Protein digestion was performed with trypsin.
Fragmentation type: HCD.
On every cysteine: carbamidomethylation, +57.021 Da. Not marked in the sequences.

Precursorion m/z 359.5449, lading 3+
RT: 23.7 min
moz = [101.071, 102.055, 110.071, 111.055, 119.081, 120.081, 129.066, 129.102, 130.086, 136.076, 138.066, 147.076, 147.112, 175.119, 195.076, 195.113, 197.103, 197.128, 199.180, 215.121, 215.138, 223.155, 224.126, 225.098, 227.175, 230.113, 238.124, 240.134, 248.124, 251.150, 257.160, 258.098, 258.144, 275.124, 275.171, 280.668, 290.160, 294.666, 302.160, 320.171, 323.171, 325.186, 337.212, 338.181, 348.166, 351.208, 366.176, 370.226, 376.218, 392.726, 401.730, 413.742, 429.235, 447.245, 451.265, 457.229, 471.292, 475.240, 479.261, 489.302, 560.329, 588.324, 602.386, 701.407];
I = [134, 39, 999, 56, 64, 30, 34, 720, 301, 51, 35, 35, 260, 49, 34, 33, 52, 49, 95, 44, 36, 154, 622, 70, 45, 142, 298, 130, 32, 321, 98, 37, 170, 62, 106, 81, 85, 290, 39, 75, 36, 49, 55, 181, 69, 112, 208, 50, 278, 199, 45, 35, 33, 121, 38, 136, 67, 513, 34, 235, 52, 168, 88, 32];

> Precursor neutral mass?
Computed: 1075.613 Da. Method: (m/z − 1.00728) × 3.

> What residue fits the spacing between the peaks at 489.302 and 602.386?
With a residue mass of 113.084, leucine or isoleucine (L/I) matches the gap of 113.084.

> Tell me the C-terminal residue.
Lysine, K.

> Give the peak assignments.
mz,ion
110.071,imm(H)
129.102,y1-H2O+
475.240,b4+
251.150,b2+
130.086,y1-NH3+
238.124,b4++
294.666,b5++
376.218,y3+
147.112,y1+
489.302,y4+
392.726,b7-H2O++
338.181,b3+
258.144,y2-NH3+
588.324,b5+
223.155,a2+
230.113,TQ internal
457.229,b4-H2O+
101.071,imm(Q)
447.245,a4+
351.208,b6++
275.171,y2+
257.160,y2-H2O+
199.180,LL-CO internal
602.386,y5+
320.171,b3-H2O+
225.098,SH internal
471.292,y4-H2O+
560.329,a5+
197.103,SH-CO internal
370.226,y6++
197.128,LT-H2O internal
227.175,LL internal
401.730,b7++
451.265,LSHL internal
215.138,LT internal
413.742,y7++
701.407,b6+

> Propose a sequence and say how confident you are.
1) HLSHLLTQK, 0.99

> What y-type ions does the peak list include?
y1, y2, y3, y4, y5, y6 and y7.